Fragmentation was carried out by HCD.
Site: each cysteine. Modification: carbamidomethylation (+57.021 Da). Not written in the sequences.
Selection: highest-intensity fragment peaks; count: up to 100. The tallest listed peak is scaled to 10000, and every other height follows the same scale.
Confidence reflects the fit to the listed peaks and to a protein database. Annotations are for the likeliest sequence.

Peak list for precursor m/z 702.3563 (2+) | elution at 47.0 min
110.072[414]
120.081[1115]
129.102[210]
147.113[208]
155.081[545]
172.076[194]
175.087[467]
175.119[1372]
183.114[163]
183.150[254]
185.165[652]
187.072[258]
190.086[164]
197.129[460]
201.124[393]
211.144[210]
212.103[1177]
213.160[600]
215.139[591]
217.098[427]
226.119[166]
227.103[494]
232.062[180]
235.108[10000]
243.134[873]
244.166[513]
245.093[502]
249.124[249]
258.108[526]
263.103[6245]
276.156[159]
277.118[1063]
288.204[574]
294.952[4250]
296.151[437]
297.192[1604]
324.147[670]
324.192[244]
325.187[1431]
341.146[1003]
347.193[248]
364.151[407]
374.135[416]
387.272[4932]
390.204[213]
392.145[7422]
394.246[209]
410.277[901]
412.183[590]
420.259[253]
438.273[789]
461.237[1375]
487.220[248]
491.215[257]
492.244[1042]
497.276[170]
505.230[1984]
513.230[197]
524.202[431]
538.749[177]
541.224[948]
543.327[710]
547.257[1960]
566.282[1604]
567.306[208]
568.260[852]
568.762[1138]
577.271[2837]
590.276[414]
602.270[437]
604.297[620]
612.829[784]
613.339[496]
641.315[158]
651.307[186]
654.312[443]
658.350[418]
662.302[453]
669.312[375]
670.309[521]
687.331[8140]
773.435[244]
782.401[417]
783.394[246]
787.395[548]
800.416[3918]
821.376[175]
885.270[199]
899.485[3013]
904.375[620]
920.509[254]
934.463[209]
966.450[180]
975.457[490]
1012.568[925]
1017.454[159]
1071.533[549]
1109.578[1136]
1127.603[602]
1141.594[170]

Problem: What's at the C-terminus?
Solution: Residue: lysine (K).

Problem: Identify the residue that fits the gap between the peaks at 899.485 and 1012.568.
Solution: The observed gap, 113.083, agrees with the residue mass of leucine or isoleucine (L/I), 113.084.

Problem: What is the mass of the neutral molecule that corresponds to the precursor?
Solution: The expression (m/z − 1.00728) × 2 evaluates to 1402.698 Da.

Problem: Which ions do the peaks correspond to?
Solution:
120.081 → Imm-F
129.102 → y1-H2O
147.113 → y1
183.150 → int. LP-CO
185.165 → int. IV-CO
211.144 → int. LP
213.160 → int. IV
215.139 → int. EI-CO
227.103 → int. PE
235.108 → a2
243.134 → int. EI
245.093 → b2-H2O
249.124 → int. FE-CO
263.103 → b2
276.156 → y2
277.118 → int. FE
341.146 → int. PEN
347.193 → y3
364.151 → a3
374.135 → b3-H2O
390.204 → int. FEI
392.145 → b3
412.183 → int. PENA
461.237 → y4
487.220 → b4-H2O
505.230 → b4
541.224 → int. PENAE
590.276 → y5
604.297 → b5
670.309 → y6-NH3
687.331 → y6
782.401 → y7-H2O
783.394 → y7-NH3
800.416 → y7
899.485 → y8
1012.568 → y9

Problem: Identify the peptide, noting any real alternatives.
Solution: DFEIVLPENAEK
Confidence: secure

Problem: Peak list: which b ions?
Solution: b2, b3, b4 and b5.